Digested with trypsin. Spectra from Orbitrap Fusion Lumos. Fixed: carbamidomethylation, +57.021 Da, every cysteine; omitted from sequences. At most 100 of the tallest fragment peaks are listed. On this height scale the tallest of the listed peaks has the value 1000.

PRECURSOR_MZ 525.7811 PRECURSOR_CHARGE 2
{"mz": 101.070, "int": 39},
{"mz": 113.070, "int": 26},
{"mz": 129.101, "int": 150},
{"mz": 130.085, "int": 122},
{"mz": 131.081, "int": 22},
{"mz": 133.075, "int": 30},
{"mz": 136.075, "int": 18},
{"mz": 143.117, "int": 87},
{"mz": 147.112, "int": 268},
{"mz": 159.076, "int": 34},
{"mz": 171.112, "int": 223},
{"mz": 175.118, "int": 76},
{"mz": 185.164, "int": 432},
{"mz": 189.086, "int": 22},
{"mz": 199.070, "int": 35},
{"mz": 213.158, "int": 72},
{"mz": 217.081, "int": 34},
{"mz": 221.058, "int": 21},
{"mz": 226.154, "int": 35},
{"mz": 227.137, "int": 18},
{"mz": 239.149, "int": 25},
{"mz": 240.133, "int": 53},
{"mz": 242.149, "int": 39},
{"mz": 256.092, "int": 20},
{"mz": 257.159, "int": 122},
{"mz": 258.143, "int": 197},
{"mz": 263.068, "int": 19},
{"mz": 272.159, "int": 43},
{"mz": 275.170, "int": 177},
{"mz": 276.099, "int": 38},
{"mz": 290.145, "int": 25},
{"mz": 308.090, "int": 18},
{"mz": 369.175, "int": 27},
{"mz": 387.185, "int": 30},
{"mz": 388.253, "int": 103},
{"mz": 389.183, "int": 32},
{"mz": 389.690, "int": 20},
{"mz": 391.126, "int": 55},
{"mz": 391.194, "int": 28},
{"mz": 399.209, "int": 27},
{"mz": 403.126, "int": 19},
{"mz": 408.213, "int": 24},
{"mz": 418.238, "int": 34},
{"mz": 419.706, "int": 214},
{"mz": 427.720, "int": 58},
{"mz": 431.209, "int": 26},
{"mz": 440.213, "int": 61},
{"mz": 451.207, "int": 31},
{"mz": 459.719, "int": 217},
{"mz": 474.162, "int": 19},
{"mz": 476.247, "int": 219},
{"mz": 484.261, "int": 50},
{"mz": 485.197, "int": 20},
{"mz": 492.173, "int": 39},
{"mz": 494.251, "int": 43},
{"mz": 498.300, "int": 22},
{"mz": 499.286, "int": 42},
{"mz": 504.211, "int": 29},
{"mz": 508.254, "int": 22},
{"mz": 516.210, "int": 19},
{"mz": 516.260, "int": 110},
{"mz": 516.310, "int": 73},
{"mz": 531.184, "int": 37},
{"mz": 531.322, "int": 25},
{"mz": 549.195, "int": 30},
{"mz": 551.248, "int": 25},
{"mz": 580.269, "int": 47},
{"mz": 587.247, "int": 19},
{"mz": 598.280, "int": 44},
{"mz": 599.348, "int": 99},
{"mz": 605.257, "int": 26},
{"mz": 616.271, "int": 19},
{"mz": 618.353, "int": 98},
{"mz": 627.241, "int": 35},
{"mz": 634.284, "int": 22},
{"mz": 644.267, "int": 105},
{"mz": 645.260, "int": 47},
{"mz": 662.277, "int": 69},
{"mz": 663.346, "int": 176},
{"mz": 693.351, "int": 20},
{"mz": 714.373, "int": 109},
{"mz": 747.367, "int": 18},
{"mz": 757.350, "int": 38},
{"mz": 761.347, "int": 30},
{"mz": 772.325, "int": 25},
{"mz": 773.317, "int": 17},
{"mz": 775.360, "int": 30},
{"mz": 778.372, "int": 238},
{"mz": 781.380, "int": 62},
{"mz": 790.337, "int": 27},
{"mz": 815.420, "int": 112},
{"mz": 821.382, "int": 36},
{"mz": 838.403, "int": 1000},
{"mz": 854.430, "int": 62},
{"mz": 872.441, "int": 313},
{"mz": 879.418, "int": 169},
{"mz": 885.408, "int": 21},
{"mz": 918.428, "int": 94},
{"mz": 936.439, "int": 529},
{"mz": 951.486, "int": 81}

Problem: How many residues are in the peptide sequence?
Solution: The peptide has 9 residues.

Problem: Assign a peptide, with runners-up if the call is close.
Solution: VIGM[Dioxidation]SLKDR
Match confidence: 90%
Close rivals: nothing close

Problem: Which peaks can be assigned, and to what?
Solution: y1 = 175.118; a2 = 185.164; b2 = 213.158; y4-H2O(2+) = 257.159; y2 = 290.145; int GM[Dioxidation]S = 308.090; y6(2+) = 391.194; y3 = 418.238; y7(2+) = 419.706; y8(2+) = 476.247; y4 = 531.322; y5 = 618.353; y6 = 781.380; y7-NH3 = 821.382; y7 = 838.403; y8 = 951.486

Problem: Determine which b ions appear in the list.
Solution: b2.